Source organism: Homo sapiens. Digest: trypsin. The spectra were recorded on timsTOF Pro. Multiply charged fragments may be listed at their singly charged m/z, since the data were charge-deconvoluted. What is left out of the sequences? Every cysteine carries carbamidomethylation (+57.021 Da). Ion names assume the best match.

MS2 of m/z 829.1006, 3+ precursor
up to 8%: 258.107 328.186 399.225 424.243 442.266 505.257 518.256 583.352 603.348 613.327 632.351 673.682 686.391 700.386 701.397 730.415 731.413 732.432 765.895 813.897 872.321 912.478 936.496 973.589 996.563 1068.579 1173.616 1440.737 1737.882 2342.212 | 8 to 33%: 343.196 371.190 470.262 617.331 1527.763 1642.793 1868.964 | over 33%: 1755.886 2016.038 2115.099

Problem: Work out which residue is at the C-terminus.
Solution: The residue is arginine (R).

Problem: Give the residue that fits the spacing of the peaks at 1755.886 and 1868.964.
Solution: The two peaks differ by 113.078; this matches leucine or isoleucine (L/I), residue mass 113.084.

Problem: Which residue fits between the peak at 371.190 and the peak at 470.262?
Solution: Between the peaks lies a gap of 99.072, matching valine (V), for which the residue mass is 99.068.

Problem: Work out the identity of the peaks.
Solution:
  700.386 y6+
  912.478 y8+
  1068.579 y9+
  1440.737 y13+
  1527.763 y14+
  1642.793 y15+
  1755.886 y16+
  1868.964 y17+
  2016.038 y18+
  2115.099 y19+
  258.107 b3+
  371.190 b4+
  470.262 b5+
  617.331 b6+
  730.415 b7+
  1737.882 y16-H2O+
  343.196 a4+
  442.266 a5+
  328.186 int. DIV
  399.225 int. ADIV

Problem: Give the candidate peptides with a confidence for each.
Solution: AADIVFLIDSSEGVRPDGFAHIR
Probability: 0.99
Close rivals: nothing close